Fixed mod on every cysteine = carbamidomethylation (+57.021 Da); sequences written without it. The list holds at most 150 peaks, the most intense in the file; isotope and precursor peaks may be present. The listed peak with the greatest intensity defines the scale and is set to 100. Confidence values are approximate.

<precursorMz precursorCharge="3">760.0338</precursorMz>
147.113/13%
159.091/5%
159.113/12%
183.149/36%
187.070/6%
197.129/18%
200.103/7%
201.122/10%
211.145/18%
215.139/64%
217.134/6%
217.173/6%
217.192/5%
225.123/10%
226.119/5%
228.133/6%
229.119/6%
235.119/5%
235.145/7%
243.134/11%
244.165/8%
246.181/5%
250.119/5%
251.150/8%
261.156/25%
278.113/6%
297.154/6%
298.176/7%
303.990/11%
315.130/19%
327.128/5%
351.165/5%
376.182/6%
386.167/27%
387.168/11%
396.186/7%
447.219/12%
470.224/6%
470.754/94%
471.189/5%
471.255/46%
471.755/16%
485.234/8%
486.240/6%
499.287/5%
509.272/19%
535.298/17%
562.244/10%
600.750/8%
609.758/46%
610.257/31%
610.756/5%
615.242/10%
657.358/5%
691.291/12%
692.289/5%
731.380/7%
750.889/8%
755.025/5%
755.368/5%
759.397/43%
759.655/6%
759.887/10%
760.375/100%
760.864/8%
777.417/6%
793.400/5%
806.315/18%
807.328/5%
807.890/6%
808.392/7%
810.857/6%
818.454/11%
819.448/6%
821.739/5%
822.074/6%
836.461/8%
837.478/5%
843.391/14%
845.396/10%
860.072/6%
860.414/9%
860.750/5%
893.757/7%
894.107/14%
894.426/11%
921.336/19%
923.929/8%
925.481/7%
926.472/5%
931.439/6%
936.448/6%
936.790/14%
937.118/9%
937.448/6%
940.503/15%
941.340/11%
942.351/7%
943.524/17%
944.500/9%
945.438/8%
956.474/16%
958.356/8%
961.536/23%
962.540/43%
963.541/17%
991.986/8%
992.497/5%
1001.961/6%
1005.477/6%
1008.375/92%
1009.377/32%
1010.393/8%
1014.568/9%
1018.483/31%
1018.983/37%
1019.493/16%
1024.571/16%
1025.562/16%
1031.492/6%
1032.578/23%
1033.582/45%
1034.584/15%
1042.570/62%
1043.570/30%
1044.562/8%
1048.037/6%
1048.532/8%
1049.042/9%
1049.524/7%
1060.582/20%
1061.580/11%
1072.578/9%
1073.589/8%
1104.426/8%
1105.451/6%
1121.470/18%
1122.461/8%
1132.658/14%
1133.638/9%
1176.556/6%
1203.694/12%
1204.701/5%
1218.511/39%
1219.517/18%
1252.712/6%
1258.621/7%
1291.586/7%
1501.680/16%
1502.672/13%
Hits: {"EIGNLLHPSVPISDDEDADNK": 0.99}
PTMs: none | Chemical formula: C96H152N26O38 | Theoretical neutral mass: 2277.0761 Da | Error: +1.5 ppm | Explained intensity: 43% | Bond coverage: 13 of 20 | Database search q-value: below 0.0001 | Species: Bos taurus | Neutral mass: 2277.080 Da | Residues the ladder does not order: E1-I2, G3-H7, P8-V10
Interpreted peaks: 147.113: y_1+, 183.149: PI-CO internal, 187.070: DA internal, 197.129: VP internal, 201.122: IS internal, 211.145: PI internal, 215.139: a_2+, 225.123: b_2-H2O+, 228.133: NL internal, 235.119: HP internal, 243.134: b_2+, 251.150: LH internal, 261.156: y_2+, 298.176: PIS internal, 376.182: y_3+, 396.186: b_4-H2O+, 447.219: y_4+, 509.272: b_5-H2O+, 562.244: y_5+, 600.750: y_11-H2O++, 609.758: y_11++, 610.257: y_11++ 13C, 610.756: y_11++ 13C2, 691.291: y_6+, 692.289: y_6+ 13C, 777.417: b_7+, 806.315: y_7+, 810.857: y_15-H2O++, 921.336: y_8+, 1008.375: y_9+, 1009.377: y_9+ 13C, 1018.483: y_19++, 1018.983: y_19++ 13C, 1019.493: y_19++ 13C2, 1032.578: a_10+, 1042.570: b_10-H2O+, 1043.570: b_10-H2O+ 13C, 1060.582: b_10+, 1061.580: b_10+ 13C, 1104.426: y_10-NH3+, 1121.470: y_10+, 1218.511: y_11+, 1219.517: y_11+ 13C, 1252.712: b_12-H2O+, 1501.680: y_14+, 1502.672: y_14+ 13C

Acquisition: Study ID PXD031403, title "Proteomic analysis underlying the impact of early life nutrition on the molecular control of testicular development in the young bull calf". Source species: Bos taurus. Experimental condition: material: testes parenchyma. The digest was prepared with trypsin. Fragmentation by HCD; spectra measured on Q Exactive.